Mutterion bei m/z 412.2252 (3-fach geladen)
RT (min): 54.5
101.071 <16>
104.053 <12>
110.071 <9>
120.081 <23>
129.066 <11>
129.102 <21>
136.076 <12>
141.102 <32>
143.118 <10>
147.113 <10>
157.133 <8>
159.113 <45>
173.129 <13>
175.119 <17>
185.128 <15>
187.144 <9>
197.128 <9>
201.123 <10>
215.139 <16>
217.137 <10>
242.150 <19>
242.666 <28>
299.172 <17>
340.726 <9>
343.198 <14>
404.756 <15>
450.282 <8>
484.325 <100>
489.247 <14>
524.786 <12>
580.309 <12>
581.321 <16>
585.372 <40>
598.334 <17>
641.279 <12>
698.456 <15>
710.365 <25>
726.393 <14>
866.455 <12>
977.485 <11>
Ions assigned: [(147.11, "y1"), (450.28, "y3"), (581.32, "y4"), (710.37, "y5"), (866.46, "y7"), (524.79, "y9++"), (129.10, "y1-H2O"), (159.11, "a2"), (104.05, "imm M"), (120.08, "imm F")]
Ranking:
1. SVVT[-18.0106]GVEMFRK, probability 0.70

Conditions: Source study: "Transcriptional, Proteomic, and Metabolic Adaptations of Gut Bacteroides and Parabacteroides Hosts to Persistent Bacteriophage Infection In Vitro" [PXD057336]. Proteolysis was carried out with trypsin. The instrument in this experiment was Orbitrap Exploris 480; ions were fragmented by HCD.